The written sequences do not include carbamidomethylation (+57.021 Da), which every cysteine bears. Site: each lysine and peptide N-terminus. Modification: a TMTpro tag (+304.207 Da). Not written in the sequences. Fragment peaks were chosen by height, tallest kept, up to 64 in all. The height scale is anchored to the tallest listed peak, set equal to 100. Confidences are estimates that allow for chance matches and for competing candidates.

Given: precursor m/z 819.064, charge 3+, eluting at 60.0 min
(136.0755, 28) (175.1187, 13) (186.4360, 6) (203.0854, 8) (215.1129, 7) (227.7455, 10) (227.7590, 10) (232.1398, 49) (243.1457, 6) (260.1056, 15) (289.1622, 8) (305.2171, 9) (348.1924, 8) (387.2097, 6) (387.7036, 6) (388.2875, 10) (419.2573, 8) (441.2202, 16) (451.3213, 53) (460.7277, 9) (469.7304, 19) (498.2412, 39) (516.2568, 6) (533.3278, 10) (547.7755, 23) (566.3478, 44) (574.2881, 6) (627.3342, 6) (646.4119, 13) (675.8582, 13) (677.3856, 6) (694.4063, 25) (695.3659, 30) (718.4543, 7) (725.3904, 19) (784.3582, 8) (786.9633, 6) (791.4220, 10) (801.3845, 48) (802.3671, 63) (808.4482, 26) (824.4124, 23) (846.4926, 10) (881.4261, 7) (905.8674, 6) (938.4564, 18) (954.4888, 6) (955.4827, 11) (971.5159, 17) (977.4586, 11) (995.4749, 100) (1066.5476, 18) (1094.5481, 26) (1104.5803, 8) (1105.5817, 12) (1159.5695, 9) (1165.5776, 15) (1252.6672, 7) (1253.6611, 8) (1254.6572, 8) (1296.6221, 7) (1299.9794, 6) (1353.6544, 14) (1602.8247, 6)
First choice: NFEEGGGVAMGMYNQDK
Assignment confidence: 0.99
PTMs: only the fixed ones
Molecular formula: C93[13C]14H165N23[15N]4O34S2
Explained intensity: 50%
Species: Homo sapiens
Neutral mass: 2454.170 Da
Termini: one end was not made by the enzyme
Residues the ladder does not order: F2-E3
Peaks accounted for: b7 at 995.4749 | y1 at 451.3213 | y2 at 566.3478 | b3 at 695.3659 | Y immonium at 136.0755 | y4 at 808.4482 | b8 at 1094.5481 | y3 at 694.4063 | b4 at 824.4124 | a8 at 1066.5476 | b6 at 938.4564 | y5 at 971.5159 | b9 at 1165.5776 | internal AMG at 260.1056 | b11 at 1353.6544 | b7-18 at 977.4586 | y4-17 at 791.4220 | y7 at 1159.5695 | whole tag at 305.2171 | internal AM at 203.0854 | b1 at 419.2573 | b10 at 1296.6221 | b5 at 881.4261 | y5-17 at 954.4888 | y3-17 at 677.3856

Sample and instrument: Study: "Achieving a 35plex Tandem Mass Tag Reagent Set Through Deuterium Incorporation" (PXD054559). The sample comes from Homo sapiens. Sample details: material: cells. Digestion: trypsin. Fragmentation method: HCD.